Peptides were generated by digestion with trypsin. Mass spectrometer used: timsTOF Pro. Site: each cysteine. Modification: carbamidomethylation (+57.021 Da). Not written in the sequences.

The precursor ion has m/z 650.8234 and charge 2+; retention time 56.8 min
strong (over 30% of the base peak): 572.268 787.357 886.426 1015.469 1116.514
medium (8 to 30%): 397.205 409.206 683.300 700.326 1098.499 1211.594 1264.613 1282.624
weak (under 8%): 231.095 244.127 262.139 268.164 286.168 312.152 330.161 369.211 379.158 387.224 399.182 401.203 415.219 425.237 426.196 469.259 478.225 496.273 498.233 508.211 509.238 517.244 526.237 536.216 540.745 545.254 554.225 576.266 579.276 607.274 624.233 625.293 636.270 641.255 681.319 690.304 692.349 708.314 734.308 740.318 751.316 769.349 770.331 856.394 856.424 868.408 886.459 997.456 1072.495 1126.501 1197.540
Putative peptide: ALTEVSQYFDK [very strong, 99%]
PTMs: none | Explained intensity: 78% | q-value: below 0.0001 | Neutral mass: 1299.632 Da | Residues whose order the peaks leave open: A1-L2, D10-K11
Fragment matches: {"y2": 262.14, "y3": 409.21, "y4": 572.27, "y5": 700.33, "y6": 787.36, "y7": 886.43, "y8": 1015.47, "y9": 1116.51, "b4": 415.22, "y2-H2O": 244.13, "y5-NH3": 683.30, "y6-H2O": 769.35, "y6-NH3": 770.33, "y7-H2O": 868.41, "y8-H2O": 997.46, "y9-H2O": 1098.50, "y10-H2O": 1211.59, "b3-H2O": 268.16, "b4-H2O": 397.21, "b5-H2O": 496.27, "a4": 387.22, "int TE": 231.10, "int TEV-H2O": 312.15, "int TEV": 330.16, "int SQY": 379.16, "int VSQY": 478.23, "int QYFD": 554.23}